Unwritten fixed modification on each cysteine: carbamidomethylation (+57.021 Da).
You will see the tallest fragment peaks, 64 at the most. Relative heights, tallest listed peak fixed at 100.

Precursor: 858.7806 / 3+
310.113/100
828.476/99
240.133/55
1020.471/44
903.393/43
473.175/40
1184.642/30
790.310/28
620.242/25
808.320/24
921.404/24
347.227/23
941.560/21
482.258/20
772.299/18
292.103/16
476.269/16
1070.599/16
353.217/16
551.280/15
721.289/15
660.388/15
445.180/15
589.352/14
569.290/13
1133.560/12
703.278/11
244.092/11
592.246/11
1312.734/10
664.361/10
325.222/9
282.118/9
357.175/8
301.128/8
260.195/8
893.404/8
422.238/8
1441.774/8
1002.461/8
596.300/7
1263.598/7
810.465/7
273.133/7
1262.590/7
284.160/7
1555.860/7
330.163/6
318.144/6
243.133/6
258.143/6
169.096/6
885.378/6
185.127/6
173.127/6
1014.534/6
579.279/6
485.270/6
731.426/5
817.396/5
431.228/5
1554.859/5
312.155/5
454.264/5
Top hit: DGHYFTSIVIEKNELPAALESIK (99%)
Calculated monoisotopic mass: 2573.3377 Da
From protein: Rubredoxin-type Fe(Cys)4 protein (Fjoh_4634, A5FAY3)
Position in protein: 332-354
Protein's organism: Flavobacterium johnsoniae
Measured neutral mass: 2573.320 Da
What each peak is: 169.096: internal PA, 185.127: internal AL, 240.133: internal PAA, 243.133: internal IE, 244.092: internal NE, 258.143: internal EK, 260.195: y2, 273.133: internal HY-CO, 282.118: a3, 292.103: b3-H2O, 301.128: internal HY, 310.113: b3, 312.155: internal LES-H2O, 330.163: internal LES, 347.227: y3, 353.217: internal LPAA, 357.175: internal NEL, 445.180: a4, 473.175: b4, 476.269: y4, 482.258: internal PAALE, 485.270: internal IEKN, 569.290: internal PAALES, 589.352: y5, 592.246: a5, 620.242: b5, 660.388: y6, 703.278: b6-H2O, 721.289: b6, 731.426: y7, 790.310: b7-H2O, 808.320: b7, 810.465: y8-H2O, 817.396: b14^2, 828.476: y8, 893.404: a8, 903.393: b8-H2O, 921.404: b8, 941.560: y9, 1002.461: b9-H2O, 1020.471: b9, 1070.599: y10, 1133.560: b10, 1184.642: y11, 1262.590: b11, 1263.598: b11 M+1, 1312.734: y12, 1441.774: y13, 1554.859: y14, 1555.860: y14 M+1

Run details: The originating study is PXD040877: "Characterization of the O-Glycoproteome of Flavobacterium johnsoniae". Sample: Flavobacterium johnsoniae UW101. Sample details: strain: UW101; material: soluble fraction; extract: SDS-PAGE gel bands, trypsin digest. Protease used: trypsin. Spectra from Orbitrap Fusion Lumos.